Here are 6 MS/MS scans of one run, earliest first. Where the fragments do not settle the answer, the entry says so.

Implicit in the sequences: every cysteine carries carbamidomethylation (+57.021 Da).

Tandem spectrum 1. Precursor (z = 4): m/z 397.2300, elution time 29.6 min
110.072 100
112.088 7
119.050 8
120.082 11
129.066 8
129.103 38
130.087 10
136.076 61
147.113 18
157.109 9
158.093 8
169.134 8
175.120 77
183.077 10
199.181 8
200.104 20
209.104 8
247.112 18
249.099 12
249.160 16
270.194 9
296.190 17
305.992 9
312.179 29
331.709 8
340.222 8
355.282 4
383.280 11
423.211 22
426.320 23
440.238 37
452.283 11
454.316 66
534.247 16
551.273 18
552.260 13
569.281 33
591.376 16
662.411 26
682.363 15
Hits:
- RIIAHAQ[Deamidated]LLEQHR | low, 55%
- RIIAHAQLLEQHR selected as M+1 | low, 45%
A deamidated peptide is hard to tell from a heavier isotope of the unmodified one.
Organism: Homo sapiens
Ion assignments for the leading candidate: imm. H at 110.072 | y1 at 175.120 | b4 at 454.316 | y3 at 440.238 | y4 at 569.281 | y2 at 312.179 | b6 at 662.411 | a4 at 426.320 | y3-NH3 at 423.211 | y4-H2O at 551.273 | b5^2 at 296.190 | b5 at 591.376 | y5 at 682.363 | y4-NH3 at 552.260 | b3 at 383.280 | b2 at 270.194 | y1-H2O at 157.109 | b6^2 at 331.709 | y1-NH3 at 158.093 | int. AH at 209.104 | imm. R-NH3 at 112.088 | a3 at 355.282

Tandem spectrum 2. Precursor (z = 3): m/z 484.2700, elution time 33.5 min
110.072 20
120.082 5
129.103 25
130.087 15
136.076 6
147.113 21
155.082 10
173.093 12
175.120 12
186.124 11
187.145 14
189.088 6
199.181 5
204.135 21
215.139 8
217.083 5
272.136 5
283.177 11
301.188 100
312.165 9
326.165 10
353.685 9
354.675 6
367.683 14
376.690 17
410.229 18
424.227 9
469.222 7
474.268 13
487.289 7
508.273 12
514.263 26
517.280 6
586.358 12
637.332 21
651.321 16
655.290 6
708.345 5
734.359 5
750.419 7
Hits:
- DRLQ[Deamidated]HTLVSVPGK | fairly high, 90%
Calculated mass: 1449.7940 Da
Share of listed intensity explained: 70%
Organism: Homo sapiens
Residues the ladder does not order: D1-R2, L3-Q4, S9-V10
Ion assignments: y3 at 301.188 | b4 at 514.263 | y1-H2O at 129.103 | y2 at 204.135 | y1 at 147.113 | imm. H at 110.072 | b6^2 at 376.690 | b5 at 651.321 | y1-NH3 at 130.087 | int. TL-CO at 187.145 | b6-H2O^2 at 367.683 | y6 at 586.358 | y3-H2O at 283.177 | y2-H2O at 186.124 | b5^2 at 326.165 | int. PG at 155.082 | b7-H2O^2 at 424.227 | int. TL at 215.139 | y5 at 487.289 | b9-H2O^2 at 517.280 | b2 at 272.136 | b6-H2O at 734.359

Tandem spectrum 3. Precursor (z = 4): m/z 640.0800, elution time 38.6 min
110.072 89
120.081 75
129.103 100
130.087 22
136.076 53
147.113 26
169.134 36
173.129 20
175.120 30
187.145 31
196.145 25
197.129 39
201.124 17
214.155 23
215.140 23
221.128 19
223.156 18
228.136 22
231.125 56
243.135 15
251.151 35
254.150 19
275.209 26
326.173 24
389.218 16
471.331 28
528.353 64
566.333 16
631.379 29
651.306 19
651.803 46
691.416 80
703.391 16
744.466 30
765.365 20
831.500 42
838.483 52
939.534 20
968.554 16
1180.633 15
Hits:
- Q[Deamidated]LTLQHHMGSADLNATFYGPVKK | very low, 30%
- QLTLQHHMGSADLN[Deamidated]ATFYGPVKK | very low, 30%
- QLTLQHHMGSADLNATFYGPVKK selected as M+1 | very low, 25%
- something unlisted | very low, 15%
Organism: Homo sapiens
Ion assignments for the leading candidate: y1-H2O at 129.103 | imm. H at 110.072 | y6 at 691.416 | imm. F at 120.081 | y5 at 528.353 | imm. Y at 136.076 | y7 at 838.483 | b12-H2O^2 at 651.803 | int. PV at 197.129 | int. PV-CO at 169.134 | y4 at 471.331 | y2 at 275.209 | y1 at 147.113 | b3-H2O at 326.173 | a2 at 215.140 | y1-NH3 at 130.087 | int. LN at 228.136 | y8 at 939.534 | b14-H2O^2 at 765.365 | int. GPV at 254.150 | b2 at 243.135

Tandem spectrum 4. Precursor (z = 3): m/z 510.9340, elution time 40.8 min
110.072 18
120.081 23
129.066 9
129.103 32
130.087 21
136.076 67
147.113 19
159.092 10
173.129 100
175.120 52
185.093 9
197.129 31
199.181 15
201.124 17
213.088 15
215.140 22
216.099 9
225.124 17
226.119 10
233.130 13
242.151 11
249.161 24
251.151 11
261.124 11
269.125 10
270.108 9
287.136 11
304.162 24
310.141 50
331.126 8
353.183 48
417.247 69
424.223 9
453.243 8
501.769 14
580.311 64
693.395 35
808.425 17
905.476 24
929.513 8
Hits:
- ELQASPPDLYIER | high, 99%
Calculated mass: 1529.7726 Da
Share of listed intensity explained: 58%
Organism: Homo sapiens
Residues the ladder does not order: E1-S5
Ion assignments: y3 at 417.247 | imm. Y at 136.076 | y4 at 580.311 | y1 at 175.120 | int. PPD at 310.141 | b3-H2O at 353.183 | y5 at 693.395 | y2 at 304.162 | y7 at 905.476 | a2 at 215.140 | b2-H2O at 225.124 | y6 at 808.425 | int. PD at 213.088 | y8^2 at 501.769 | int. LQ at 242.151 | y2-NH3 at 287.136 | int. SP at 185.093 | b4-H2O at 424.223 | y7^2 at 453.243

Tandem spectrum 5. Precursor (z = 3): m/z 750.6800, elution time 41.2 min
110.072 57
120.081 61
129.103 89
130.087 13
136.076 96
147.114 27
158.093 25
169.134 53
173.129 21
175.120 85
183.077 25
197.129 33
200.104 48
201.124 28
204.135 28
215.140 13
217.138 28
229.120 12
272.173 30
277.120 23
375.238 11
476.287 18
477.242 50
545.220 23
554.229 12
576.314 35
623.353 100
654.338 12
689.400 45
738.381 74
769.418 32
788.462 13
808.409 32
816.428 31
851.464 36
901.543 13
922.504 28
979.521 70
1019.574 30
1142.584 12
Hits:
- ANHSSHQEDTYGALDFTLSR selected as M+1 | fairly high, 90%
Calculated mass: 2248.0145 Da
Share of listed intensity explained: 55%
Organism: Homo sapiens
Residues the ladder does not order: A1-T10, L18-S19
Ion assignments: y5 at 623.353 | imm. Y at 136.076 | y1 at 175.120 | y6 at 738.381 | y9 at 979.521 | imm. F at 120.081 | imm. H at 110.072 | y7 at 851.464 | int. TL-H2O at 197.129 | y8 at 922.504 | int. LS at 201.124 | a2 at 158.093 | b10-H2O^2 at 545.220 | int. LS-CO at 173.129 | y4 at 476.287 | int. TL at 215.140 | y10 at 1142.584 | int. LD at 229.120 | b10^2 at 554.229 | y3 at 375.238

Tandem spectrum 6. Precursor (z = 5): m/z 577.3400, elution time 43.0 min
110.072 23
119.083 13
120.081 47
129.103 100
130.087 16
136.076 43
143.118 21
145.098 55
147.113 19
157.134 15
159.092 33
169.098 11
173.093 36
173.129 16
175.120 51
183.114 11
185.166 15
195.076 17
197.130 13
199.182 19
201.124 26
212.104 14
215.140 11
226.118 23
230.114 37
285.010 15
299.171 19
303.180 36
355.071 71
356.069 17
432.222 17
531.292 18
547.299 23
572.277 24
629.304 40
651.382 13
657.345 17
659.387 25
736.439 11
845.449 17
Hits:
- TATQLAVN[Deamidated]KIKEIAVTVKKADKVEQR | low, 50%
- TATQ[Deamidated]LAVNKIKEIAVTVKKADKVEQR | very low, 30%
- TATQLAVNKIKEIAVTVKKADKVEQR selected as M+1 | very low, 10%
Organism: Homo sapiens
Ion assignments for the leading candidate: a2 at 145.098 | y1 at 175.120 | b2 at 173.093 | y2 at 303.180 | y5 at 659.387 | y4 at 531.292 | y7 at 845.449 | y3 at 432.222 | y11^2 at 651.382 | y13^2 at 736.439

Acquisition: In terms of species, the sample is from Homo sapiens. The protein sample was treated with trypsin for digestion. The spectra were recorded with HCD fragmentation.